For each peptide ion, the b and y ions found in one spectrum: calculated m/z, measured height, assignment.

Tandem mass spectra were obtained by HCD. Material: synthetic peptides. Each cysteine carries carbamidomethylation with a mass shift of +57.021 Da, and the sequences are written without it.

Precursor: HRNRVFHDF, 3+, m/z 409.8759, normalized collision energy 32
166.086: 65.9 y1 / 281.113: 22.5 y2 / 282.659: 19.1 b4^2+ / 332.194: 12.9 b5^2+ / 405.728: 57.9 b6^2+ /
474.257: 100.0 b7^2+ / 531.771: 66.4 b8^2+ / 810.448: 13.1 b6

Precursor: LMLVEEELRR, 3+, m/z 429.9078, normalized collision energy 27
175.119: 3.9 y1 / 222.656: 0.9 y3^2+ / 245.132: 8.9 b2 / 287.177: 1.0 y4^2+ / 351.698: 3.3 y5^2+ /
358.216: 0.8 b3 / 416.220: 6.2 y6^2+ / 444.304: 0.6 y3 / 465.754: 22.9 y7^2+ / 522.296: 100.0 y8^2+ /
573.347: 1.0 y4 / 587.816: 46.0 y9^2+ / 702.389: 3.1 y5 / 831.432: 1.4 y6

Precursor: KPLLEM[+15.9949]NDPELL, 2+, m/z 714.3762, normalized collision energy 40
132.102: 49.7 y1 / 226.155: 38.5 b2 / 245.186: 63.9 y2 / 339.239: 57.1 b3 / 452.323: 60.8 b4 /
471.281: 9.0 y4 / 479.239: 24.5 b8^2+ / 581.366: 53.0 b5 / 728.401: 21.5 b6 / 842.444: 13.8 b7 /
957.471: 100.0 b8 / 1183.566: 19.7 b10

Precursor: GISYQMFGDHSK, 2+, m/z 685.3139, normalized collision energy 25
147.113: 7.0 y1 / 171.113: 16.5 b2 / 234.145: 8.8 y2 / 258.145: 18.7 b3 / 371.204: 7.6 y3 /
475.213: 6.5 y8^2+ / 486.231: 5.0 y4 / 543.252: 17.1 y5 / 549.267: 6.5 b5 / 556.745: 26.4 y9^2+ /
600.261: 100.0 y10^2+ / 612.261: 3.6 b11^2+ / 656.803: 6.5 y11^2+ / 680.307: 4.0 b6 / 690.321: 37.5 y6 /
821.361: 48.9 y7 / 949.420: 32.8 y8 / 1112.483: 18.6 y9 / 1136.483: 6.5 b10 / 1199.515: 47.4 y10 /
1223.515: 3.9 b11

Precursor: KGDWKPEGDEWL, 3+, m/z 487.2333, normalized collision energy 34
132.102: 100.0 y1 / 186.124: 2.9 b2 / 301.151: 24.6 b3 / 308.166: 0.7 b5^2+ / 318.181: 3.0 y2 /
421.214: 1.4 b7^2+ / 449.725: 4.4 b8^2+ / 487.230: 11.7 b4 / 487.235: 11.7 y8^2+ / 507.238: 16.7 b9^2+ /
571.759: 12.6 b10^2+ / 580.275: 1.0 y9^2+ / 615.325: 11.9 b5 / 664.799: 3.1 b11^2+ / 712.378: 0.7 b6 /
898.442: 1.8 b8 / 1013.469: 2.5 b9 / 1142.511: 5.8 b10

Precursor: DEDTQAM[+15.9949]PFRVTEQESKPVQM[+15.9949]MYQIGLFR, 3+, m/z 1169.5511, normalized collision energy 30
175.119: 36.3 y1 / 245.077: 27.4 b2 / 322.187: 22.9 y2 / 360.104: 23.8 b3 / 461.151: 19.9 b4 /
492.293: 51.1 y4 / 605.377: 22.4 y5 / 660.247: 60.2 b6 / 733.436: 25.7 y6 / 749.881: 41.0 y12^2+ /
857.444: 24.1 y14^2+ / 896.499: 33.1 y7 / 1050.516: 68.3 y17^2+ / 1302.633: 35.3 y10 / 1498.755: 100.0 y12

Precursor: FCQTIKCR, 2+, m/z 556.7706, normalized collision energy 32
175.119: 12.2 y1 / 308.106: 39.4 b2 / 335.150: 17.7 y2 / 339.192: 1.3 y5^2+ / 403.221: 12.8 y6^2+ /
436.165: 7.4 b3 / 463.245: 35.1 y3 / 483.236: 81.1 y7^2+ / 537.213: 6.1 b4 / 576.329: 27.1 y4 /
650.297: 1.3 b5 / 677.376: 67.4 y5 / 805.435: 100.0 y6 / 938.422: 1.7 b7 / 965.466: 13.5 y7